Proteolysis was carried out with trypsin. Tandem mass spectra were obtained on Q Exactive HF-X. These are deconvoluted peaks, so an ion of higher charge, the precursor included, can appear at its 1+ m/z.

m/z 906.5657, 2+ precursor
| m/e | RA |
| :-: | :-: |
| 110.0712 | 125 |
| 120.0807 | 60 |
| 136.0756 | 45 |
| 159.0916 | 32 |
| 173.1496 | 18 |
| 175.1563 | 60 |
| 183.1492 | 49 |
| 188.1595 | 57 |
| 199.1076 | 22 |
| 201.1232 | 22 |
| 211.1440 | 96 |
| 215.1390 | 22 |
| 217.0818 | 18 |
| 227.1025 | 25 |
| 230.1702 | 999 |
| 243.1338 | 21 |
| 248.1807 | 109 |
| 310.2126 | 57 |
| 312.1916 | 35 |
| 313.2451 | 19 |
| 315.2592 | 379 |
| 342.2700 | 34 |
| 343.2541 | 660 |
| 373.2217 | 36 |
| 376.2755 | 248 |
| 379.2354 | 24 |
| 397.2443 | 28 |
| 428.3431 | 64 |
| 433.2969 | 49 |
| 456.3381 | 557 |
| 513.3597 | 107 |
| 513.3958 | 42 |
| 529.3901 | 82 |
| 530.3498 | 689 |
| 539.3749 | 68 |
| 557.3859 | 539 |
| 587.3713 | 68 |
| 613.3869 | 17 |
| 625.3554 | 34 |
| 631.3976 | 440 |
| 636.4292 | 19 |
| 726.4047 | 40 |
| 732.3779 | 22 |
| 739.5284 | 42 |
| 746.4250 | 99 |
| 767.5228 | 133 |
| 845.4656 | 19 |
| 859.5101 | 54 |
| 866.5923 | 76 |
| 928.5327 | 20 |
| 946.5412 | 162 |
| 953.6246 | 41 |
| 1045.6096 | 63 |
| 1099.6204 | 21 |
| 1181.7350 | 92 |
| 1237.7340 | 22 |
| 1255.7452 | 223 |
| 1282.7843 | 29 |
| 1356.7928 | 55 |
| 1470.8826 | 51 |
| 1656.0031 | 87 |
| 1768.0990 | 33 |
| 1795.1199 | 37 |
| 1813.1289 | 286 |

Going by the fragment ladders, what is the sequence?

The precursor, m/z 906.5657 with charge state 2+, has neutral mass 1811.117 Da.

The y ions, taken from the C-terminus, build up from water plus a proton (19.018):
y1 376.2755: +357.2577 = K(+229.16)
y2 433.2969: +57.0214 = G
y3 530.3498: +97.0529 = P
y4 631.3976: +101.0478 = T
y5 746.4250: +115.0274 = D
y6 859.5101: +113.0851 = L/I
y7 946.5412: +87.0311 = S
y8 1045.6096: +99.0684 = V
y10 1255.7452: +210.1356 = a gap that fits L/I + P (order open)
y11 1356.7928: +101.0476 = T
MH+ - last y ion: 455.33 = tentatively L/I + L/I, after taking off the terminal +229.16

The b ions, taken from the N-terminus, build up from a proton (1.007):
b1 343.2541: +342.2468 = L/I with the terminal +229.16
b2 456.3381: +113.0840 = L/I
b3 557.3859: +101.0478 = T
b5 767.5228: +210.1369 = a gap that fits L/I + P (order open)
b6 866.5923: +99.0695 = V
b7 953.6246: +87.0323 = S
b9 1181.7350: +228.1104 = a gap that fits D + L/I, or E + V, or M + P (order open)
b10 1282.7843: +101.0493 = T
MH+ minus water minus the last b ion: 511.33 = an unread stretch

Result: (+229.16)-LLT<210.1369>VSLDTPGK(+229.16), incomplete where a mass is shown. I and L are not distinguished.

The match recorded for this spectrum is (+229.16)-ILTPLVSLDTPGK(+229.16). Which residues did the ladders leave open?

PL weighs 210.137, for the gap of 210.1369.
Its calculated mass is 1811.117 Da, and the precursor gives 1811.117.

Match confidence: near certain, 99%
Assigned peaks: 376.2755 is y1, 433.2969 is y2, 530.3498 is y3, 631.3976 is y4, 746.4250 is y5, 859.5101 is y6, 946.5412 is y7, 1045.6096 is y8, 1255.7452 is y10, 1356.7928 is y11, 343.2541 is b1, 456.3381 is b2, 557.3859 is b3, 767.5228 is b5, 866.5923 is b6, 953.6246 is b7, 1181.7350 is b9, 1282.7843 is b10, 613.3869 is y4-18, 928.5327 is y7-18, 1237.7340 is y10-18, 539.3749 is b3-18, 636.4292 is b4-18, 315.2592 is a1, 428.3431 is a2, 529.3901 is a3, 739.5284 is a5, 183.1492 is internal PL-28, 199.1076 is internal TP, 201.1232 is internal SL, 211.1440 is internal PL, 215.1390 is internal LT, 217.0818 is internal DT, 310.2126 is internal PLV, 312.1916 is internal LTP, 397.2443 is internal PLVS, 625.3554 is internal PLVSLD, 230.1702 is tag ion